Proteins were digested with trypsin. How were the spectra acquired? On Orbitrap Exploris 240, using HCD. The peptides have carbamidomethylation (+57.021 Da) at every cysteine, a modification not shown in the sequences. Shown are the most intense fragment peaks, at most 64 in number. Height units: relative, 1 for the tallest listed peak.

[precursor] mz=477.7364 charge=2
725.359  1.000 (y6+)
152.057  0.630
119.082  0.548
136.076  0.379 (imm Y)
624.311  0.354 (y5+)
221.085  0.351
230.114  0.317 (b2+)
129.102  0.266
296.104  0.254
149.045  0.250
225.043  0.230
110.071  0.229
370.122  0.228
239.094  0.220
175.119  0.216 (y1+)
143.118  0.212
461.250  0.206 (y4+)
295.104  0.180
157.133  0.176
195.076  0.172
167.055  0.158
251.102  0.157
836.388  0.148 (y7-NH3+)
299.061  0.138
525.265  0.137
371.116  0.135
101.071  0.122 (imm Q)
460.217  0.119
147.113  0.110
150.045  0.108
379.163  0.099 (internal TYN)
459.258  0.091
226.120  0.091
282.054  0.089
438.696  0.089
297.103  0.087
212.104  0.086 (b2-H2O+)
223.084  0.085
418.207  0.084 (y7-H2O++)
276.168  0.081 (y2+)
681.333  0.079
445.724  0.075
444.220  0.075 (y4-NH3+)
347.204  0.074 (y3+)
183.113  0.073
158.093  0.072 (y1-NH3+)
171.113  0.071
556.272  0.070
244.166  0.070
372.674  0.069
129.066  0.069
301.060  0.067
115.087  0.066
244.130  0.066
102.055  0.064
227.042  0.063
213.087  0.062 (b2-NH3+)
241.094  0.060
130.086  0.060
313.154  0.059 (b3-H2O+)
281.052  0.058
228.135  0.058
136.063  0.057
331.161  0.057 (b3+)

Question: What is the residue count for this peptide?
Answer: Residues: 8.

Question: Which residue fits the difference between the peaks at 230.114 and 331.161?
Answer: Peak-to-peak difference 101.047; matches threonine (T), residue mass 101.048.

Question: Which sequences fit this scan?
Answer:
  TQTYNATR	99%

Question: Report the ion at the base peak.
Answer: What appears at m/z 725.359 is y6+, namely the last 6 residues (TYNATR), charge 1+.

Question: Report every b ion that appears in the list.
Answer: b2 and b3.

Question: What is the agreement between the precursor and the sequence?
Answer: Compared with the calculated m/z (477.7356), the error amounts to +1.7 ppm.